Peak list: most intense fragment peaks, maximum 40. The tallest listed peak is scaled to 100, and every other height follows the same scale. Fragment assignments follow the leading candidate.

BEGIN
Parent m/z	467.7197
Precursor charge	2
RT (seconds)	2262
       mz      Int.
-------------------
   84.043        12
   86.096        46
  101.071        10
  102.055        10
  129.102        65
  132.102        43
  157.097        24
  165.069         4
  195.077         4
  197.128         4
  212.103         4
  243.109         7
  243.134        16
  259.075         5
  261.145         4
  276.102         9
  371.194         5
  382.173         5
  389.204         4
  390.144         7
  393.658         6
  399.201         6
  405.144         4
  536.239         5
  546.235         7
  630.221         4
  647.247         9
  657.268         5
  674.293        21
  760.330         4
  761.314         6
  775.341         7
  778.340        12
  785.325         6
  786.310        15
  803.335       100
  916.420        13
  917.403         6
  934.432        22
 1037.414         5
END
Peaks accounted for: 132.102 is y1 | 261.145 is y2 | 389.204 is y3 | 536.239 is y4 | 778.340 is y7 | 157.097 is b2 | 399.201 is b5 | 546.235 is b6 | 674.293 is b7 | 803.335 is b8 | 243.134 is y2-H2O | 371.194 is y3-H2O | 760.330 is y7-H2O | 761.314 is y7-NH3 | 382.173 is b5-NH3 | 657.268 is b7-NH3 | 785.325 is b8-H2O | 786.310 is b8-NH3 | 129.102 is a2 | 775.341 is a8 | 934.432 is precursor | 243.109 is GGQ internal | 276.102 is QM[Oxidation] internal | 390.144 is GGQM[Oxidation] internal | 405.144 is M[Oxidation]QE internal | 84.043 is imm(E-H2O) | 86.096 is imm(L/I) | 101.071 is imm(Q) | 102.055 is imm(E)
Top candidate: GVGGQM[Oxidation]QEL
Assignment confidence: 0.99
PTMs: oxidation on M6 | Elemental formula: C37H63N11O15S | Calculated mass: 933.4226 Da | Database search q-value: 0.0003 | Protein match: H/ACA ribonucleoprotein complex subunit DKC1 (DKC1, O60832) | Order not fixed by the main ion series: G1-V2, G3-Q5

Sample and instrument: The sample was sourced from Homo sapiens. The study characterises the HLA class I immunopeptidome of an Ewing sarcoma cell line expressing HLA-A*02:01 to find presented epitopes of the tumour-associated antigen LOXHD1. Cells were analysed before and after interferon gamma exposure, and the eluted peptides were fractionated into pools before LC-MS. Recorded for this sample: run type: fraction series; strain: SK-N-MC expressing HLA-A*02:01; material: cells; health: Ewing sarcoma; treatment: untreated; extract: HLA class I peptides (bb7.2 immunoprecipitation); fraction: 5. No digest: the peptides were measured without adding a protease. The instrument was Orbitrap Fusion.